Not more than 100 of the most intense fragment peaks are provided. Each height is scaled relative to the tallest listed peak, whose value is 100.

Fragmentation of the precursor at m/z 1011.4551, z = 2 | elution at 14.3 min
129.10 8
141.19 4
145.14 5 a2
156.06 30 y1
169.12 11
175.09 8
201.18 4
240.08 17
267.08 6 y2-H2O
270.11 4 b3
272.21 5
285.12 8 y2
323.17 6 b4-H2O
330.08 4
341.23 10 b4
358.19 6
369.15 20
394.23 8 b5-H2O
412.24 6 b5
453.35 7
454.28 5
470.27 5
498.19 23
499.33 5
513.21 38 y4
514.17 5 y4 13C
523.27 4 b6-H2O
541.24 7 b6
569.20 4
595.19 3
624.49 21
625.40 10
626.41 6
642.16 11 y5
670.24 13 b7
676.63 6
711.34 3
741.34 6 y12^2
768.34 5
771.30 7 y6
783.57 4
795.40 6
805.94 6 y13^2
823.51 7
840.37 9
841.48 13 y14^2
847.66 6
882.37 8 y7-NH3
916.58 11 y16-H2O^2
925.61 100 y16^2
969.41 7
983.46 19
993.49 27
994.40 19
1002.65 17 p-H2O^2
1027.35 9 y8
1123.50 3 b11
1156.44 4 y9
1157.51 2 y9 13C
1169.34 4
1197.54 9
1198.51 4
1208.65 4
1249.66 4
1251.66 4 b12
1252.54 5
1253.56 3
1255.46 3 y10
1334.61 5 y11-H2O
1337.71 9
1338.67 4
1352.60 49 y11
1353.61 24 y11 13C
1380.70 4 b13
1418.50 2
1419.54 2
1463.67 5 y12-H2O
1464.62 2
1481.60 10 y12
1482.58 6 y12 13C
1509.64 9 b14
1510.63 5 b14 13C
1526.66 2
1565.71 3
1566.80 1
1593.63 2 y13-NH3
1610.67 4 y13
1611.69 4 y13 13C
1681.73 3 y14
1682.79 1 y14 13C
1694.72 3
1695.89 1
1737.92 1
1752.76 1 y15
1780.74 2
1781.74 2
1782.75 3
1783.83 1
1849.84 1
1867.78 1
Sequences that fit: {"TAPAAEEPVEKQEEPMEH": "high, 99%"}
Mods: none; Chemical formula: C85H132N22O33S; Monoisotopic mass: 2020.9048 Da; Mass error: -4.5 ppm; Backbone bonds with an ion: 15 of 17; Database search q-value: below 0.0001; Organism: Xenopus laevis; Precursor neutral mass: 2020.896 Da; Order not shown by the fragments: T1-A2, P15-M16

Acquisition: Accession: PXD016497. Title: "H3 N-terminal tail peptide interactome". The biological source of the sample is Xenopus laevis. Conditions of this sample: material: egg extract; extract: biotinylated H3.3 N-terminal tail peptide pull-down, streptavidin beads. Digestion protease: trypsin. Recorded with HCD fragmentation (instrument: Orbitrap Fusion). Fragment masses are of low resolution, good to about 0.5 m/z.